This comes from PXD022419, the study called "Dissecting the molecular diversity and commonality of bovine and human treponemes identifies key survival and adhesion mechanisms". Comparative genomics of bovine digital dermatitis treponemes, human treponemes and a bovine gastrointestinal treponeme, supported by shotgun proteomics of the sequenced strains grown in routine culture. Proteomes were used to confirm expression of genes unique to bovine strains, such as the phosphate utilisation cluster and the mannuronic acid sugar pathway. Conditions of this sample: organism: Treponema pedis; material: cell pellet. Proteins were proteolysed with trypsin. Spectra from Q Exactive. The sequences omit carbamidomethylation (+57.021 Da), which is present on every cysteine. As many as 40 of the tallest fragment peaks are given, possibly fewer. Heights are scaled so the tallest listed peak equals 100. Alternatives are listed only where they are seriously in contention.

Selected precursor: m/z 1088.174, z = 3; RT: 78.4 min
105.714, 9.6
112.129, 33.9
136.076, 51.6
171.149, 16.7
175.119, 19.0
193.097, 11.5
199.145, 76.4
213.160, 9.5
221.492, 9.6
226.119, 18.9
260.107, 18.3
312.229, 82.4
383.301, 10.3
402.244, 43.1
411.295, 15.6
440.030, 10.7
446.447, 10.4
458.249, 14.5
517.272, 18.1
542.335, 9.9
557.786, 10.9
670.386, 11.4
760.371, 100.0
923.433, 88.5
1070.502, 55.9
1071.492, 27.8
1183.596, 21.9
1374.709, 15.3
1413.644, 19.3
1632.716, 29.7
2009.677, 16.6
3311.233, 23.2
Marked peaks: y1 +R at 175.12; y3 +LN at 402.24; y4 +D at 517.27; y6 +GW at 760.37; y7 +Y at 923.43; y8 +F at 1070.50; y9 +L at 1183.60; b2 +VV at 199.15; b3 +L at 312.23; b4 +V at 411.30; b5 +M at 542.34; b6 +Q at 670.39; a2 at 171.15; a4 at 383.30; int. VL at 213.16; int. QP at 226.12; int. MQ at 260.11; imm Y at 136.08
First choice: VVLVMQPQSQMEEMGYNDLFYGWDLNR, near certain, 99%
Formula: C145H216N36O44S3; Theoretical neutral mass: 3261.4933 Da; Precursor neutral mass: 3261.500 Da